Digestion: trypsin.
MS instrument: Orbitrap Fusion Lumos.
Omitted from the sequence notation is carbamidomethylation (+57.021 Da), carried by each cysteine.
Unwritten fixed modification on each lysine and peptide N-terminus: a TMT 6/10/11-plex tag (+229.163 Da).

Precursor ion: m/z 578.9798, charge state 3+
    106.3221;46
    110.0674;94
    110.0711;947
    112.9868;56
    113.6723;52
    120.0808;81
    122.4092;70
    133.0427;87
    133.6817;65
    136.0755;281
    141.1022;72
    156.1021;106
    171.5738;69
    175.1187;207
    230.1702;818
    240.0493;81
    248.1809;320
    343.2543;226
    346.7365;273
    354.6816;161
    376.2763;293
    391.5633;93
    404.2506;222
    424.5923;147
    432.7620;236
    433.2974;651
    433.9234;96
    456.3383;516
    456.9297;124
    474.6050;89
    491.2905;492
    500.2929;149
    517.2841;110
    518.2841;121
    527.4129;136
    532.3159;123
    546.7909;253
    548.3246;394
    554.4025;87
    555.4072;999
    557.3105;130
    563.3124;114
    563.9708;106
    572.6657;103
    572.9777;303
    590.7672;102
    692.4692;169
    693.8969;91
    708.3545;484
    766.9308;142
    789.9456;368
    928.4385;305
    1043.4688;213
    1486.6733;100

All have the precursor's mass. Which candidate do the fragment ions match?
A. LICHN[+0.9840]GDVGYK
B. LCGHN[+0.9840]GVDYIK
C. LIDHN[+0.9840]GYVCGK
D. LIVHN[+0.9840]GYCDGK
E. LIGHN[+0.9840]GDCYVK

Answer D: LIVHN[+0.9840]GYCDGK.

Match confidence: 0.99
Matched peaks:
- 555.4072: b3
- 110.0711: Imm-H
- 230.1702: intact tag
- 433.2974: y2
- 456.3383: b2
- 708.3545: y4
- 548.3246: y3
- 928.4385: y6
- 572.9777: precursor-H2O^3
- 376.2763: y1
- 136.0755: Imm-Y
- 346.7365: b4^2
- 432.7620: b6^2
- 343.2543: b1
- 404.2506: b5^2
- 1043.4688: y7
- 692.4692: b4
- 354.6816: y4^2
- 527.4129: a3
- 590.7672: y8^2
- 133.0427: Imm-C(cam)